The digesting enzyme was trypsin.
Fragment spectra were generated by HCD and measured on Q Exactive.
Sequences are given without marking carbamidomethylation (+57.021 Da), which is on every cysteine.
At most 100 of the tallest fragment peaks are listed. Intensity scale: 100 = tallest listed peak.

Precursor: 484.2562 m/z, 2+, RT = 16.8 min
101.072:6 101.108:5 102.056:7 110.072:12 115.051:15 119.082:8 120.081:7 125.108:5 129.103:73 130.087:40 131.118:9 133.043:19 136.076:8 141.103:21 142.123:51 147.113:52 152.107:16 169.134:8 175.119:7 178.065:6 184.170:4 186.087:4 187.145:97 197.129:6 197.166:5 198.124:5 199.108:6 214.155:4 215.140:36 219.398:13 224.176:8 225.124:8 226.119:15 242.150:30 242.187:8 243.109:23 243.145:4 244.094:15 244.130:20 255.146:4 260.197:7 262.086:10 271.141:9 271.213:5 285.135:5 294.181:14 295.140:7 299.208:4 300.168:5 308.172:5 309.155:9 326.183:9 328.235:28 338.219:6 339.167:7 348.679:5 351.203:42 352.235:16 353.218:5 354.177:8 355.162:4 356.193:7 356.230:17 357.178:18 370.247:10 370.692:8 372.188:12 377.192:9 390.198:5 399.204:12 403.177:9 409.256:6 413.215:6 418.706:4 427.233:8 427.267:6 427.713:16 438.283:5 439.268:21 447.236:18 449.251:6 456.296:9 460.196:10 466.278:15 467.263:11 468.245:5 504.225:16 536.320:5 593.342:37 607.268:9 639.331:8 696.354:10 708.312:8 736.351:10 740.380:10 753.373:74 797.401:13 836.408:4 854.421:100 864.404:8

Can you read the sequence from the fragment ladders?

Precursor m/z 484.2562, charge 2+, neutral mass 966.498 Da.

y series, reading in from the C-terminus, initial value water plus a proton (19.018):
y1 147.113: +128.095 = K
y2 294.181: +147.068 = F
y3 351.203: +57.022 = G
y(n) 593.342: +242.139 = a gap that may be E + L/I, or K + N (this step gives no order)
y(n) 753.373: +160.031 = C(+57.02)
y(n) 854.421: +101.048 = T
The whole peptide (MH+) lies 113.08 above the last y ion, matching L/I

Combined: LTC[242.139]GFK. These steps give only the mass of each gap. L stands for leucine or isoleucine, which have the same mass.

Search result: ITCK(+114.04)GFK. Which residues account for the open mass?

- K(+114.04): calculated 242.138, observed 242.139
The peptide's calculated mass is 966.496 Da.

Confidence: confident, 99%
Ions assigned: 101.108 (imm K) | 120.081 (imm F) | 129.103 (y1-H2O+) | 130.087 (y1-NH3+) | 133.043 (imm C(cam)) | 147.113 (y1+) | 187.145 (a2+) | 197.129 (b2-H2O+) | 215.140 (b2+) | 294.181 (y2+) | 309.155 (b4++) | 351.203 (y3+) | 377.192 (y5++) | 418.706 (y6-H2O++) | 427.713 (y6++) | 447.236 (internal-K(+114.04)GF) | 460.196 (internal-CK(+114.04)G) | 504.225 (internal-TCK(+114.04)) | 593.342 (y4+) | 607.268 (internal-CK(+114.04)GF) | 736.351 (y5-NH3+) | 753.373 (y5+) | 836.408 (y6-H2O+) | 854.421 (y6+)